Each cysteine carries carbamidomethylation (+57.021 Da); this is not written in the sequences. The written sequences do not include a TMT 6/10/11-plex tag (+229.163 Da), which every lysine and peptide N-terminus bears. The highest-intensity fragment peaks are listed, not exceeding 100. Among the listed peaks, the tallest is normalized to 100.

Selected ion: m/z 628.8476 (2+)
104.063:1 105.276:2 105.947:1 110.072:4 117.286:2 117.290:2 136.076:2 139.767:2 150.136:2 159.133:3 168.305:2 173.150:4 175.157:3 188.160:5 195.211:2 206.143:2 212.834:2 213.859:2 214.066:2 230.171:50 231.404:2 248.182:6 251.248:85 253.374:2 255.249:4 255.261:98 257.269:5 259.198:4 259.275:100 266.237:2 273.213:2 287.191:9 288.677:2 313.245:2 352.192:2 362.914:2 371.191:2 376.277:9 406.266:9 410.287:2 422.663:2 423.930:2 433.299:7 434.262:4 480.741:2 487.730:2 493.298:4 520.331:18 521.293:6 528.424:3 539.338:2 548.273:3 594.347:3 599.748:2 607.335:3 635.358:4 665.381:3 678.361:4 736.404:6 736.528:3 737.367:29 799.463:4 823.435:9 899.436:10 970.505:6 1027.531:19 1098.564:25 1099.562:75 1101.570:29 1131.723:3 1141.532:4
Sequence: GFSTDSGK, 99%
Modifications: only the fixed ones; Theoretical neutral mass: 1255.6814 Da; Precursor mass error: -0.6 ppm; Intensity explained: 24%; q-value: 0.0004; Source protein: Uncharacterized protein (AM593_07058, A0A3L5TR55); Protein positions: 88-95; Organism: Mytilus galloprovincialis; Neutral mass: 1255.681 Da
Labelled peaks:
- y1 +K, 376.277
- y2 +G, 433.299
- y3 +S, 520.331
- y4 +D, 635.358
- y5 +T, 736.404
- y6 +S, 823.435
- y7 +F, 970.505
- b1 +G, 287.191
- b2 +F, 434.262
- b3 +S, 521.293
- b5 +TD, 737.367
- a1, 259.198
- a2, 406.266
- a3, 493.298
- tag ion, 230.171

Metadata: Material from Mytilus galloprovincialis was analysed. Experimental condition: run type: fraction series; material: gills; mixed conditions: control, solvent control (acetone) and TDCPP 10 µg/L at 7 and 28 days; extract: high pH reversed-phase peptide fraction; fraction: fraction 5. enzyme=trypsin. MS instrument: LTQ Orbitrap Elite.